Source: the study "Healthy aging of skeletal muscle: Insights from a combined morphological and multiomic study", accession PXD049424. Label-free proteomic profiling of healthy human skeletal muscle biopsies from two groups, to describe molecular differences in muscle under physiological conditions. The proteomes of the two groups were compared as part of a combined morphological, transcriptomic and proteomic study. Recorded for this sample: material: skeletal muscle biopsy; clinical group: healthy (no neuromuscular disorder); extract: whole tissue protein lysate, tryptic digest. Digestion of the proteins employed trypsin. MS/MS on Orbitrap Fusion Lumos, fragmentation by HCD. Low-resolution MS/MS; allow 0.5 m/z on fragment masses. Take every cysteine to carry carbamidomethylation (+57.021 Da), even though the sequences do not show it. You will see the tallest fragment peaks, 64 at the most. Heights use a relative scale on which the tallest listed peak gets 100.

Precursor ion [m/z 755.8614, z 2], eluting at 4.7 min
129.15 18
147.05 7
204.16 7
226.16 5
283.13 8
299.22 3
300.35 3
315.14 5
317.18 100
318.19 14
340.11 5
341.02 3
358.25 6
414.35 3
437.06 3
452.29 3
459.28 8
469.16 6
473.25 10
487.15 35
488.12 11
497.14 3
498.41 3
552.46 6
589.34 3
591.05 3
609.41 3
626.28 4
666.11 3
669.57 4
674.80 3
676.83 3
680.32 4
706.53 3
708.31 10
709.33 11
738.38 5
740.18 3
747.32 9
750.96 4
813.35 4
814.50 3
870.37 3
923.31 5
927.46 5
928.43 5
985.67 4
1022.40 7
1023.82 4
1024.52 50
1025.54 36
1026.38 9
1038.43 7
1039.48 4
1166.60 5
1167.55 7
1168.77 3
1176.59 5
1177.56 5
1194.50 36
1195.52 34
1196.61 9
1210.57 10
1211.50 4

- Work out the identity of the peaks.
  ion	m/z
y1+	147.05
y2+	204.16
y3+	317.18
y5+	473.25
y9+	813.35
y10+	870.37
y11+	927.46
y12+	1024.52
y14+	1210.57
b4+	358.25
b5+	487.15
b11+	923.31
b12+	1038.43
b14+	1194.50
y1-H2O+	129.15
y3-H2O+	299.22
b3-H2O+	283.13
b4-H2O+	340.11
b5-H2O+	469.16
b8-H2O+	680.32
b14-H2O+	1176.59
a5+	459.28
b5+ 13C	488.12
y12+ 13C	1025.54
b12+ 13C	1039.48
b14+ 13C	1195.52
y14+ 13C	1211.50

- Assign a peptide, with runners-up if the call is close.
  GDKGEPGGPGADGVP(ox)GK, probability 0.90

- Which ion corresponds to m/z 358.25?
  At m/z 358.25 the ion is b4+, which denotes the first 4 residues (GDKG), charge 1+.

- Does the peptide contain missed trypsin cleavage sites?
  1 in total, after K3.

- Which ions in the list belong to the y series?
  y1, y2, y3, y5, y9, y10, y11, y12 and y14.

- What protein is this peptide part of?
  Collagen alpha-1(III) chain (COL3A1, P02461), residues 741 to 757.